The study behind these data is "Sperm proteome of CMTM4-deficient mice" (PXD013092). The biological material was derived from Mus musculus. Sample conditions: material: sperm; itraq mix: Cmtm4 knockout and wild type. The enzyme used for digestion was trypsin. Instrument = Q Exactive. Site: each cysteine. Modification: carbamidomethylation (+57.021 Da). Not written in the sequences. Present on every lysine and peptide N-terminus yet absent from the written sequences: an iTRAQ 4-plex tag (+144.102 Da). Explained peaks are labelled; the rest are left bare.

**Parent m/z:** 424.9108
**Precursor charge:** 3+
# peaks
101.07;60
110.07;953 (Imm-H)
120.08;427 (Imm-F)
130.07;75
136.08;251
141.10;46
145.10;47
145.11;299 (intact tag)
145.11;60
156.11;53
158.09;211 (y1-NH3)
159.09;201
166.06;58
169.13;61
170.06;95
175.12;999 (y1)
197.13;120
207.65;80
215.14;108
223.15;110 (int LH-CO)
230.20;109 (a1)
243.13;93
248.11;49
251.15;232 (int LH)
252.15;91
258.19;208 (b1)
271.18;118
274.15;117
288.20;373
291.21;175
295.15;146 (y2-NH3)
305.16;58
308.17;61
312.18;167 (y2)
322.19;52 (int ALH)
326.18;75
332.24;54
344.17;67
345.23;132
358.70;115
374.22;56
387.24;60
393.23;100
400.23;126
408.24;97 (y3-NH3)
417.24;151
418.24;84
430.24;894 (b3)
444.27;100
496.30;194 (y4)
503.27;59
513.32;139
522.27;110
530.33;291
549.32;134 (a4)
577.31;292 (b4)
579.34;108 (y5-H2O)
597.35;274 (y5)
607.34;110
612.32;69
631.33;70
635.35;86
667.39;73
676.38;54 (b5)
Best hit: LGDFVTALHR (near certain)
Mods: only the fixed ones
Elemental formula: C55[13C]3H93N16[15N]O15
Calculated mass: 1271.7108 Da
Error: -0.2 ppm
Bonds covered: 7 of 9
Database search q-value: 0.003